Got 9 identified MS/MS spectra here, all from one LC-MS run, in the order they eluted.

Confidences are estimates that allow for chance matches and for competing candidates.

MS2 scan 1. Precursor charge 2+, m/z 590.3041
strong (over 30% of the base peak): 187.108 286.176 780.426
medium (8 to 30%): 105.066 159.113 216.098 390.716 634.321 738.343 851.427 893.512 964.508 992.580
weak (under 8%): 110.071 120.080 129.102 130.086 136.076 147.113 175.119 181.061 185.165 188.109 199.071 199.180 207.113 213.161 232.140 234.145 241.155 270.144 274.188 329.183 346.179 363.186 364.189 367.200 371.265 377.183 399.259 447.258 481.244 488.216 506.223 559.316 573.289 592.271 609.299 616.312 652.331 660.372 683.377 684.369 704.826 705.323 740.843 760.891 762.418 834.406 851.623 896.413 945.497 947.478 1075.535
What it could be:
  SQILEQNGYK, 99%
Elemental formula: C51H82N14O18
Precursor error: +0.4 ppm
Matched intensity: 25%
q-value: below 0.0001
Organism: Cellulophaga lytica
Neutral mass: 1178.594 Da
What each peak is:
ion	m/z
b2	216.10
y7	851.43
y8	964.51
y6	738.34
y1-H2O	129.10
imm Y	136.08
b3	329.18
y1	147.11
y5	609.30
y4	481.24
y7-NH3	834.41
b2-NH3	199.07
y5-NH3	592.27
y3	367.20
y1-NH3	130.09
y8-NH3	947.48
y9-NH3	1075.54
Likely interfering peptide: SVVIPGSYTKK [z=2] - b2 187.11, b3 286.18, b4 399.26, y6 683.38, y7 780.43, y8 893.51, y9 992.58

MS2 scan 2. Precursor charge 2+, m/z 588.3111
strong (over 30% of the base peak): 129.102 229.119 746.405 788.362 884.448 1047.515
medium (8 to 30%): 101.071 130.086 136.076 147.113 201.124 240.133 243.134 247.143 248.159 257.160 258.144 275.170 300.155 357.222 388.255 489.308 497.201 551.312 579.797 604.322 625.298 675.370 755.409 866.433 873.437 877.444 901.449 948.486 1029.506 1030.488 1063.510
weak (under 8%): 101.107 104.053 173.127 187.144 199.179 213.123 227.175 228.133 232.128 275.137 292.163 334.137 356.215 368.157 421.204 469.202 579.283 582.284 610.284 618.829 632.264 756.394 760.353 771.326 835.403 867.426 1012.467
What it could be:
  KYEGFYIQK, 99%
Elemental formula: C57H82N12O15
Precursor error: +4.6 ppm
Matched intensity: 59%
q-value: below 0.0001
Organism: Cellulophaga lytica
Neutral mass: 1174.608 Da
What each peak is:
ion	m/z
y1-H2O	129.10
y8	1047.52
y7	884.45
b6	788.36
y1	147.11
b7	901.45
y6	755.41
y2-NH3	258.14
precursor-NH3++	579.80
y2	275.17
imm Y	136.08
y2-H2O	257.16
y1-NH3	130.09
imm Q	101.07
y3	388.26
YEGF internal	497.20
b5	625.30
y8-NH3	1030.49
b8	1029.51
y4	551.31
y7-H2O	866.43
b2	292.16
a1	101.11
b6-NH3	771.33
b3	421.20
EGF internal	334.14
y7-NH3	867.43
b2-NH3	275.14
b8-NH3	1012.47

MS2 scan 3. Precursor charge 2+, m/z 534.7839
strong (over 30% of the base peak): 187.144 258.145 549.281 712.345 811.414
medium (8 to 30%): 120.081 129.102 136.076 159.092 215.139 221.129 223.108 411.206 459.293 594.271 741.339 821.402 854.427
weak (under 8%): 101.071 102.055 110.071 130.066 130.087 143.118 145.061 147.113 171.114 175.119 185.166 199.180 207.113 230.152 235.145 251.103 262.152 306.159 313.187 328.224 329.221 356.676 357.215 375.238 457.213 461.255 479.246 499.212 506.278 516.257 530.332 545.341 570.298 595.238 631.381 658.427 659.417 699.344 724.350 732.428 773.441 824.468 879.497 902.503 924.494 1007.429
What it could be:
  SGIVYC[+71.0371]LSR, 90%
Organism: Cellulophaga lytica
Neutral mass: 1067.553 Da
What each peak is:
ion	m/z
y5	712.35
y6	811.41
y4	549.28
b3	258.15
imm Y	136.08
y3	375.24
y1	175.12
GI-CO internal	143.12
y5++	356.68
b4	357.22
y2	262.15
b2	145.06
a3	230.15
y7	924.49
a4	329.22
GI internal	171.11

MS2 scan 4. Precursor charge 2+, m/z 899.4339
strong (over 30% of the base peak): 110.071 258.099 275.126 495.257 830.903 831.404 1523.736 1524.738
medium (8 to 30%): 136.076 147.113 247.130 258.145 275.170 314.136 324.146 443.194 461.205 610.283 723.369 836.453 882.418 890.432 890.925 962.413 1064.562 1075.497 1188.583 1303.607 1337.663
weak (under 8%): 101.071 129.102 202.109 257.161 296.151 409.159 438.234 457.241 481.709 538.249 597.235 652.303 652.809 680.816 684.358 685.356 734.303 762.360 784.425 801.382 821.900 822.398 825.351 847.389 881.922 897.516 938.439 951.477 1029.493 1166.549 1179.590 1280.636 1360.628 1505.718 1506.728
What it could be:
  HHWGTDIDIIDGYQK, 99%
Elemental formula: C81H116N22O25
Precursor error: +2.8 ppm
Matched intensity: 85%
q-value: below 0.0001
Organism: Cellulophaga lytica
Neutral mass: 1796.853 Da
What each peak is:
ion	m/z
b2	275.13
y13 M+1	1524.74
y13	1523.74
y14++ M+1	831.40
y14++	830.90
y4	495.26
imm H	110.07
y12	1337.66
y5	610.28
precursor-NH3++	890.93
b3-H2O	443.19
b3	461.21
a2	247.13
y6	723.37
b8	962.41
precursor-H2O++	890.43
HW internal	324.15
y7	836.45
b11	1303.61
b9	1075.50
y2-NH3	258.15
y2	275.17
imm Y	136.08
b10	1188.58
y9	1064.56
y1	147.11
b8++	481.71
b6	734.30
y2-H2O	257.16
y1-H2O	129.10
y8	951.48
b12	1360.63
HW-CO internal	296.15
b12++	680.82
y3	438.23
y13-H2O M+1	1506.73
y14-H2O++ M+1	822.40
b9++	538.25
b7	847.39
y10	1179.59
imm Q	101.07
y11	1280.64
y13-H2O	1505.72
y14-H2O++	821.90
b11++ M+1	652.81
b11++	652.30

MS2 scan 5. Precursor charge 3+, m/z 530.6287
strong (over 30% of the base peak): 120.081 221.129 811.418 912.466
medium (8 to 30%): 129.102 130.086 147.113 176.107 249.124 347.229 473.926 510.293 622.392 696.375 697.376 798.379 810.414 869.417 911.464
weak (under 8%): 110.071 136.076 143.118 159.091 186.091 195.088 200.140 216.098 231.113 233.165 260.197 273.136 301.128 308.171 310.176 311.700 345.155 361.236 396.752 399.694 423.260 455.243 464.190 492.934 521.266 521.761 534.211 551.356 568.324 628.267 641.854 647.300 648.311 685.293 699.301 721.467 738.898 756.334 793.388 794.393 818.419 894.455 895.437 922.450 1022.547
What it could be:
  IGHFLDDAVAKLYK, 99%
Elemental formula: C75H116N18O20
Precursor error: +1.8 ppm
Matched intensity: 43%
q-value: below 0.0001
Organism: Cellulophaga lytica
Neutral mass: 1588.864 Da
What each peak is:
ion	m/z
imm F	120.08
y5	622.39
y1-H2O	129.10
y1	147.11
b8	869.42
y1-NH3	130.09
b7	798.38
y12+++	473.93
y13+++	492.93
y6	721.47
imm H	110.07
y11++	641.85
y3	423.26
y4	551.36
y2	310.18
imm Y	136.08
b3	308.17
y7++	396.75
b5	568.32
y13++	738.90
y9	1022.55
y6++	361.24
b4	455.24
y5++	311.70
b7++	399.69
a2	143.12

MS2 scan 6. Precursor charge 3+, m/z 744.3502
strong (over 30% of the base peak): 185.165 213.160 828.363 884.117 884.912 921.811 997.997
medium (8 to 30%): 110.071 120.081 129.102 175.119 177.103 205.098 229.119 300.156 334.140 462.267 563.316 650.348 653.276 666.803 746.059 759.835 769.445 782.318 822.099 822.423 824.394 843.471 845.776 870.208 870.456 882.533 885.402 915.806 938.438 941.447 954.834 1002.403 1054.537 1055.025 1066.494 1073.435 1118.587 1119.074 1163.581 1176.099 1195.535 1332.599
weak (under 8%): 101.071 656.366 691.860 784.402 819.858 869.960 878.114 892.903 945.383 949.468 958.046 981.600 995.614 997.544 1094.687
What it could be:
  GFEIAMKNGPLAGYEMDTMR, 90%
Elemental formula: C96H151N25O30S3
Precursor error: +3.0 ppm
Matched intensity: 11%
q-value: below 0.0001
Organism: Cellulophaga lytica
Neutral mass: 2230.029 Da
What each peak is:
ion	m/z
y8	1002.40
a2	177.10
imm F	120.08
b2	205.10
y6	782.32
y9	1073.44
y5	653.28
b3	334.14
y1	175.12
y7	945.38
y16++	892.90

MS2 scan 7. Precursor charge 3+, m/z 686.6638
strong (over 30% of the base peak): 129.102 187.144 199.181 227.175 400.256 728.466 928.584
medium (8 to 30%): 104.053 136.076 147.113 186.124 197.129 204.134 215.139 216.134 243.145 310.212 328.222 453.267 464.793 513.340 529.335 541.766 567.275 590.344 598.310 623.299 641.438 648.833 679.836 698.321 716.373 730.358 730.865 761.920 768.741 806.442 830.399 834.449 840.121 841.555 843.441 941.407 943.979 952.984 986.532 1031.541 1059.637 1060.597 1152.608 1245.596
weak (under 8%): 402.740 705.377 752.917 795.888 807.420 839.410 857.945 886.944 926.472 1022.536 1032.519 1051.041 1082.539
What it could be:
  KFPDLTVNAMNEMGDTFK, 90%
Elemental formula: C90H140N22O29S2
Precursor error: +4.7 ppm
Matched intensity: 10%
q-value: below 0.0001
Organism: Cellulophaga lytica
Neutral mass: 2056.970 Da
What each peak is:
ion	m/z
y1-H2O	129.10
imm M	104.05
y8	941.41
y6	698.32
y1	147.11
b9	986.53
y5	567.28
Likely interfering peptide: ILTLGGKPLHTFEDYMSISKLPVGK [z=4] - y2 204.13, b2 227.18, b3 328.22, y4 400.26, y5 513.34, y6 641.44, y7 728.47, y8 841.56, y9 928.58

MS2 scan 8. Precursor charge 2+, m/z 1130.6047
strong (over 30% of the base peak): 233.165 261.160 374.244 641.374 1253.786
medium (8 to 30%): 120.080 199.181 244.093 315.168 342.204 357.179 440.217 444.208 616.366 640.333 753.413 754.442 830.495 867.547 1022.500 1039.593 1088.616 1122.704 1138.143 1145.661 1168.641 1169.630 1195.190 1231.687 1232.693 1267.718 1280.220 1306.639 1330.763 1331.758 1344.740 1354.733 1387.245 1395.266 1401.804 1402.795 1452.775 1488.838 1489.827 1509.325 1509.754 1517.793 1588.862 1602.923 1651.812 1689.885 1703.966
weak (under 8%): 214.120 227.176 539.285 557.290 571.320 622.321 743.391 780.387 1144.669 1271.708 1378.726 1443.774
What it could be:
  VNPLFTAYSVEGDLIPQQIR, 99%
Elemental formula: C103H162N26O31
Precursor error: +2.2 ppm
Matched intensity: 25%
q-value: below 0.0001
Organism: Cellulophaga lytica
Neutral mass: 2259.195 Da
What each peak is:
ion	m/z
y5	641.37
y10	1168.64
y12	1354.73
y9	1039.59
imm F	120.08
y13	1517.79
y6	754.44
y15	1689.89
y7	867.55
y11	1267.72
DLI internal	342.20
y14	1588.86
b2	214.12
b5	571.32

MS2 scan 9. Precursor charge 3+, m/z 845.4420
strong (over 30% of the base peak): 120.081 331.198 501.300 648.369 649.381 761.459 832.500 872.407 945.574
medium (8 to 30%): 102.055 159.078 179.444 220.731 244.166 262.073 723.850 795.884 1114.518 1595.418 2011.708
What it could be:
  TGEEENLVLEVDNFIALFGLSPK, 90%
Elemental formula: C115H180N26O38
Precursor error: +3.5 ppm
Matched intensity: 73%
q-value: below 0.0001
Organism: Cellulophaga lytica
Neutral mass: 2533.304 Da
What each peak is:
ion	m/z
y8	832.50
y9	945.57
imm F	120.08
y3	331.20
b8	872.41
y7	761.46
y6	648.37
y5	501.30
b10	1114.52
imm E	102.06
y2	244.17
b2	159.08

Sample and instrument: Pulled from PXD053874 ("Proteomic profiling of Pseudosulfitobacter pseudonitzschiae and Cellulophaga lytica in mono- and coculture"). The study's record names Cellulophaga lytica and Pseudosulfitobacter pseudonitzschiae. Recorded for this sample: material: cells from agar colonies; medium: RMAR agar (1.2% agar). Proteins were subjected to digestion with trypsin. Setup: Orbitrap Exploris 480, HCD.